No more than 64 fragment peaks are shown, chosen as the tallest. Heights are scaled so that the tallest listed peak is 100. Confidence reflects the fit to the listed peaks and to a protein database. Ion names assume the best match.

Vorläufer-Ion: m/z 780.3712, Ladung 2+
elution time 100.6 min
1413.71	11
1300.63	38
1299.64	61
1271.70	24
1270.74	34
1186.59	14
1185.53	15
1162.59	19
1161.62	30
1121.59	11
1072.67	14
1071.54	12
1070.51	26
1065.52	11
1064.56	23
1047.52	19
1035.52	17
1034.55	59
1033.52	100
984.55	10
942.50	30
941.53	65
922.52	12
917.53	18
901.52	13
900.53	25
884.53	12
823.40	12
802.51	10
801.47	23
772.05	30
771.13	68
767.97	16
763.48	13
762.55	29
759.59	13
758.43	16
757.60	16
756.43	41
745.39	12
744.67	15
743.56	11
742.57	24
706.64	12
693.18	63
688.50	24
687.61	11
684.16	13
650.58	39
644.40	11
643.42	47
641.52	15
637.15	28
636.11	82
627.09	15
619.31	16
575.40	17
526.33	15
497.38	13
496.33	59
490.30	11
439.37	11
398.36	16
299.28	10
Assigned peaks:
  439.37 y3 +YEK
  496.33 y4 +G
  643.42 y5 +F
  756.43 y6 +L
  884.53 y7 +Q
  941.53 y8 +G
  1070.51 y9 +E
  1185.53 y10 +D
  1299.64 y11 +N
  650.58 y11++
  490.30 b4
  619.31 b5 +E
  917.53 b8 +GQL
  1064.56 b9 +F
  1121.59 b10 +G
  1413.71 b12 +YE
  900.53 b8-NH3
  1047.52 b9-NH3
  771.13 p-H2O++
  497.38 y4 isotope
  644.40 y5 isotope
  757.60 y6 isotope
  901.52 b8-NH3 isotope
  942.50 y8 isotope
  1065.52 b9 isotope
  1071.54 y9 isotope
  1186.59 y10 isotope
  1300.63 y11 isotope
Peptide call: FINDEGQLFGYEK
Posterior probability: 0.99
Other contenders: none
Chemical formula: C72H102N16O23
Precursor error: -1.6 ppm
Share of listed intensity explained: 46%
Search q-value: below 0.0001

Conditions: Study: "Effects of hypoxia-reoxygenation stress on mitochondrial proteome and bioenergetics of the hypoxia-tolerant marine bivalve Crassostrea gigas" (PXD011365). The sample comes from Magallana gigas. Recorded for this sample: material: gill mitochondria; extract: phosphoprotein-enriched mitochondrial proteins. The peptides come from proteins digested with trypsin. The spectra were recorded with CID fragmentation. Fragments were measured at unit resolution, so match them within 0.5 m/z.